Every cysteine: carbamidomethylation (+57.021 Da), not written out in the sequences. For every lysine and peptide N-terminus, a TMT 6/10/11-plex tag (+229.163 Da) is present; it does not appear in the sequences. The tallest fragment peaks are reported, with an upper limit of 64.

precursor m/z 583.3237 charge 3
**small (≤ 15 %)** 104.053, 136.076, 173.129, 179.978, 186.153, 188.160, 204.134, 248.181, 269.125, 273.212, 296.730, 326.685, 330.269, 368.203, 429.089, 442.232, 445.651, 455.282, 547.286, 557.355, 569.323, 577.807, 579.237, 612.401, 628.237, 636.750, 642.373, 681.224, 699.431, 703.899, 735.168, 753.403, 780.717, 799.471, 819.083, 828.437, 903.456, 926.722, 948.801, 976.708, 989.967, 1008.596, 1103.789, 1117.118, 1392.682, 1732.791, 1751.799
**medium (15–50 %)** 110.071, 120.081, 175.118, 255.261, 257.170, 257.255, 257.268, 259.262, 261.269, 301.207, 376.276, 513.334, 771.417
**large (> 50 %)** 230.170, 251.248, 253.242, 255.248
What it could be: {"APGNTTMFSVHK": "99%"}
Modifications: only the fixed ones
Monoisotopic mass: 1746.9493 Da
Mass error: +0.0 ppm
Backbone bonds with an ion: 8 of 11
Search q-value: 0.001
Residues the ladder does not order: P2-G3, M7-F8
Peak assignments: 104.053 (imm(M)) | 110.071 (imm(H)) | 120.081 (imm(F)) | 230.170 (whole tag) | 257.170 (y2^2) | 269.125 (internal PGN) | 273.212 (a1) | 301.207 (b1) | 376.276 (y1) | 455.282 (b3) | 513.334 (y2) | 569.323 (b4) | 612.401 (y3) | 699.431 (y4) | 753.403 (b6-18) | 771.417 (b6)

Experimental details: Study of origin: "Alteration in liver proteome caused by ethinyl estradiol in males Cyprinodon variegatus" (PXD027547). Sampled organism(s): Cyprinodon variegatus. Digestion was done with trypsin. What were the spectra measured on? LTQ Orbitrap Elite.